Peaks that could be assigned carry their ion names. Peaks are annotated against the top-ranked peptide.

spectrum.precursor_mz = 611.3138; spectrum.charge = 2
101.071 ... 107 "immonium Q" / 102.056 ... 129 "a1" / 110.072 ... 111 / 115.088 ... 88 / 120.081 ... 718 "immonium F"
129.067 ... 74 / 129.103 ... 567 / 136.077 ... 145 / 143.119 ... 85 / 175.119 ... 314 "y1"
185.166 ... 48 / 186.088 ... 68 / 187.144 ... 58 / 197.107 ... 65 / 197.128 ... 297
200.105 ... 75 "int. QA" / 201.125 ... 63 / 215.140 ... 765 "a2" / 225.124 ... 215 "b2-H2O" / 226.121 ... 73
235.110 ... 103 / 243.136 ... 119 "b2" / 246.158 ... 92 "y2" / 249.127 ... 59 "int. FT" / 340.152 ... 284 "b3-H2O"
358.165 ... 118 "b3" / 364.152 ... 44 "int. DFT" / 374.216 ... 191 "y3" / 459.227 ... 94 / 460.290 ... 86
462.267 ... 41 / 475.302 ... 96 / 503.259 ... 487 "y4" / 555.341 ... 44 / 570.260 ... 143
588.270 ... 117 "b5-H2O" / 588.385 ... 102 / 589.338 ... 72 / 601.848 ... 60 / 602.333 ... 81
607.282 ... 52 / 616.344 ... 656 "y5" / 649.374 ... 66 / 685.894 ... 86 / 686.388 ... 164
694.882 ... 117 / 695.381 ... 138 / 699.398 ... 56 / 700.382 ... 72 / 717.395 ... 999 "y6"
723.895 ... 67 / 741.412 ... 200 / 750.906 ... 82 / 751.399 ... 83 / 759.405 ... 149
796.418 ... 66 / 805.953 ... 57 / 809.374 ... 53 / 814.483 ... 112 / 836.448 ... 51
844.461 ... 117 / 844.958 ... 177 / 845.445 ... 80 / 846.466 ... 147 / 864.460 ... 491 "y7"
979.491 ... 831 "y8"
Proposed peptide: ELDFTLEQAR (almost certain, 99%)
Chemical formula: C53H84N14O19; Calculated mass: 1220.6037 Da; Mass error: +7.6 ppm; Backbone bonds with an ion: 8 of 9; Protein match: Glutamate-1-semialdehyde 2,1-aminomutase (hemL, A0A8S0Y379); Residues: 414-423; Organism: Acididesulfobacillus acetoxydans; Neutral mass: 1220.613 Da; Stretches of unproven order: E1-L2

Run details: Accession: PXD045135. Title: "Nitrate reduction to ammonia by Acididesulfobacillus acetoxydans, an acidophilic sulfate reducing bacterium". The biological source of the sample is Acididesulfobacillus acetoxydans. Sample details: strain: DSM 29876; material: cells; medium: anoxic basal medium with glycerol and yeast extract; time: mid-exponential phase; treatment: nitrate as electron acceptor (20 mM nitrate). Cleavage enzyme: trypsin. Instrument: Orbitrap Exploris 480 (fragmentation by HCD).